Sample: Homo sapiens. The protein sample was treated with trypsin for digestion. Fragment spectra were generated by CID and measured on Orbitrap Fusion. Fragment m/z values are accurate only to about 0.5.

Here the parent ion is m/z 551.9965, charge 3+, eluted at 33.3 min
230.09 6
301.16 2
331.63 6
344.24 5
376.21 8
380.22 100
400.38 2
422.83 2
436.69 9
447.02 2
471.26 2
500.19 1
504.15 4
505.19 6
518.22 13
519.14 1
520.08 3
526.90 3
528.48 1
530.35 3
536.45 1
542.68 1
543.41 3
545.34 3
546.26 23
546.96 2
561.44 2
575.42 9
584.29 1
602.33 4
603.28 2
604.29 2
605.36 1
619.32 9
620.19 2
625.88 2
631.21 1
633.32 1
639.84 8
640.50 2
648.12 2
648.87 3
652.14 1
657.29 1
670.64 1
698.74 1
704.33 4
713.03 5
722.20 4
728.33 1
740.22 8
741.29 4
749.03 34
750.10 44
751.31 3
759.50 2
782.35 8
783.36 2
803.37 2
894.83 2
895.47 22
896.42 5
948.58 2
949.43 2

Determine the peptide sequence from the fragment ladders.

With a charge of 3+, the precursor at m/z 551.9965 amounts to 1652.968 Da as a neutral molecule.

y ladder, starting at 19.018 for water plus a proton, read from the C-terminus:
y1 376.21: +357.19 = K(+229.16)
y2 505.19: +128.98 = E
y3 619.32: +114.13 = N
y4 782.35: +163.03 = Y
y5 895.47: +113.12 = L/I
From the last y ion to the intact peptide (MH+): 758.50 = a gap, not read here

Sequence with mass gaps: [758.50 Da]LYNEK[TMT6plex]. Each L may be isoleucine.

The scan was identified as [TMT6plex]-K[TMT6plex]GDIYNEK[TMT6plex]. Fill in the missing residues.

758.50 = [TMT6plex]-K[TMT6plex]GD (calculated 758.469)
Total: 1652.971 Da calculated, 1652.968 Da from the precursor.

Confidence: confident, 99%
Ions assigned:
- 376.21: y1
- 380.22: b3(2+)
- 436.69: b4(2+)
- 505.19: y2
- 518.22: b5(2+)
- 546.26: p-18(3+)
- 575.42: b6(2+)
- 602.33: y3-17
- 619.32: y3
- 620.19: y3 M+1
- 639.84: b7(2+)
- 759.50: b3
- 782.35: y4
- 783.36: y4 M+1
- 895.47: y5
- 896.42: y5 M+1